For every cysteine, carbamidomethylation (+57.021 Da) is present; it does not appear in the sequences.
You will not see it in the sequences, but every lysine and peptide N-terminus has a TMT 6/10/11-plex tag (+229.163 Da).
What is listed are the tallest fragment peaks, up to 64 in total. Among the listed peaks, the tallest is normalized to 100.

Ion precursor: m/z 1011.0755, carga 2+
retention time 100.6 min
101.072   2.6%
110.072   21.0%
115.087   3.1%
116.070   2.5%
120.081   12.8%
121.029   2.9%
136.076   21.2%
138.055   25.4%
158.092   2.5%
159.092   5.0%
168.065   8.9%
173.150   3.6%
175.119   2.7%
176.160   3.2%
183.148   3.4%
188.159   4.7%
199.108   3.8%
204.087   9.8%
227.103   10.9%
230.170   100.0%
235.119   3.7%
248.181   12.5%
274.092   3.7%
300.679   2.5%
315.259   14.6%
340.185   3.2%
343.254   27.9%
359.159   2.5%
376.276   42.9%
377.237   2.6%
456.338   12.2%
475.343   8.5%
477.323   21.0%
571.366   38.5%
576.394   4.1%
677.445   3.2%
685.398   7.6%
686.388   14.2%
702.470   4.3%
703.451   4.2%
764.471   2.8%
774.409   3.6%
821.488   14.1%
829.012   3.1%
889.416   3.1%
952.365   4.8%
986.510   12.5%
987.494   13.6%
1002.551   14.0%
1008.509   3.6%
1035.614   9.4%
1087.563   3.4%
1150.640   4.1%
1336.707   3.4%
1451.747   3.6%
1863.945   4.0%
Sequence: LLDNWDTLGSTVTK
Certainty: firm, 99%
Calculated monoisotopic mass: 2020.1247 Da
Error: +5.8 ppm
Intensity explained: 59%
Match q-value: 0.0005
Observed mass: 2020.136 Da
Order taken from the database: none
Peak assignments: y1+ 376.28 | y2+ 477.32 | y3+ 576.39 | y4+ 677.45 | y5+ 764.47 | y6+ 821.49 | y8+ 1035.61 | y9+ 1150.64 | y10+ 1336.71 | b1+ 343.25 | b2+ 456.34 | b3+ 571.37 | b4+ 685.40 | b6+ 986.51 | b7+ 1087.56 | y12-H2O++ 774.41 | a1+ 315.26 | parent-NH3++ 1002.55 | W immonium 159.09 | intact tag 230.17

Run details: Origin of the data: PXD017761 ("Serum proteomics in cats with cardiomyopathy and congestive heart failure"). This one is from Felis catus. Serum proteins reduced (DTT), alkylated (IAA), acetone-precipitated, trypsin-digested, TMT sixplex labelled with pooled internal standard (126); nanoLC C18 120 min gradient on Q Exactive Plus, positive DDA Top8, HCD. Sample details: material: serum. Digestion protease: trypsin.